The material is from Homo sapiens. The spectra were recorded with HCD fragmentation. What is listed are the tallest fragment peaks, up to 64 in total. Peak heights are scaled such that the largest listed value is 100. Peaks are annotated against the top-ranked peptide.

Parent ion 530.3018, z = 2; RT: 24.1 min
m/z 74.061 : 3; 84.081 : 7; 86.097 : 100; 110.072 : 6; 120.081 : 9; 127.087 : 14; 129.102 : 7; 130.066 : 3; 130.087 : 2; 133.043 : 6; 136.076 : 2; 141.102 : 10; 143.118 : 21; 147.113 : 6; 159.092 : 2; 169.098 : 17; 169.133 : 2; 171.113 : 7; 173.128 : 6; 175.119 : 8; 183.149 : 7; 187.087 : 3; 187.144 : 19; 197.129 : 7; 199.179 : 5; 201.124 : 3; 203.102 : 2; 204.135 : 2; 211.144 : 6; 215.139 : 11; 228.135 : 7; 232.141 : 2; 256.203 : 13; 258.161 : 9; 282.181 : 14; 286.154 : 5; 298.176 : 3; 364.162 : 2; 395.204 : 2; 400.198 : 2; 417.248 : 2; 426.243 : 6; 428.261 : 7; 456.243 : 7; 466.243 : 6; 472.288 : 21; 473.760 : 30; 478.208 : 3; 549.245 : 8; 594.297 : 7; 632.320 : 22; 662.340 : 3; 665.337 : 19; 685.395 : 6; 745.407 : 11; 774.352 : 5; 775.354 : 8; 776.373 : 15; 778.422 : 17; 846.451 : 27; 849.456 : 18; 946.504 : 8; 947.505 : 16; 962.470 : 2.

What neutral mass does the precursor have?
It is 1058.589 Da, since (m/z − 1.00728) × 2 gives that value.

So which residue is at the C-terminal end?
Arginine (R)

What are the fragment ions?
y1	175.119
y3	395.204
y4	466.243
y5	594.297
y6	665.337
y7	778.422
y8	849.456
y9	946.504
y9²⁺	473.760
b2	211.144
b3	282.181
a2	183.149
imm(L/I)	86.097
imm(Y)	136.076

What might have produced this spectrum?
IPALAQAGYR
Confidence: very strong

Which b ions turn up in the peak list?
b2 and b3.

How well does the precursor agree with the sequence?
m/z calculated: 530.3009. Resulting error: +1.7 ppm.

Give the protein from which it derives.
Bifunctional epoxide hydrolase 2 (EPHX2, P34913), residues 278 to 287.

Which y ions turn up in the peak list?
y1, y3, y4, y5, y6, y7, y8 and y9.